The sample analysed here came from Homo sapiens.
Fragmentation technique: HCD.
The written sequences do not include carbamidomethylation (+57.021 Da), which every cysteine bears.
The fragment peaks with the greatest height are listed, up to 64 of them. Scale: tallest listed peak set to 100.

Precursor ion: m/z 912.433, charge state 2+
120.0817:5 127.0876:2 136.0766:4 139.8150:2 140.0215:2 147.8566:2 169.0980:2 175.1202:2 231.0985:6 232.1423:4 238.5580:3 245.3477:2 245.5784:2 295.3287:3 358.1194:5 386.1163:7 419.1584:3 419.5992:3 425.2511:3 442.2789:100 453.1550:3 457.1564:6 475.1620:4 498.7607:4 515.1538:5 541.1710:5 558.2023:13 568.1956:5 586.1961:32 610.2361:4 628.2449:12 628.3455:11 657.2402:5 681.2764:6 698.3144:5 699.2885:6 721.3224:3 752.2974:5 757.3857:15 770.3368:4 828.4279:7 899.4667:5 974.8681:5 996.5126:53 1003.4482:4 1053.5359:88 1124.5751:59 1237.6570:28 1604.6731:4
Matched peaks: 442.2789 is y4+, 1053.5359 is y11+, 1124.5751 is y12+, 996.5126 is y10+, 1237.6570 is y13+, 757.3857 is y7+, 628.3455 is y6+, 828.4279 is y8+, 899.4667 is y9+, 498.7607 is y10++, 232.1423 is y2+, 425.2511 is y4-NH3+, 175.1202 is y1+, 169.0980 is internal PA
Best hit: [+42.0106]-CGGAAQLAGPAAEADPLGR (probable)
PTMs: acetylation on the N-terminus
Formula: C75H122N24O27S
Calculated monoisotopic mass: 1822.8632 Da
Cleavages seen: 11 of 18
Neutral mass: 1822.851 Da
Residues whose order the peaks leave open: C1-Q6, A14-D15, P16-L17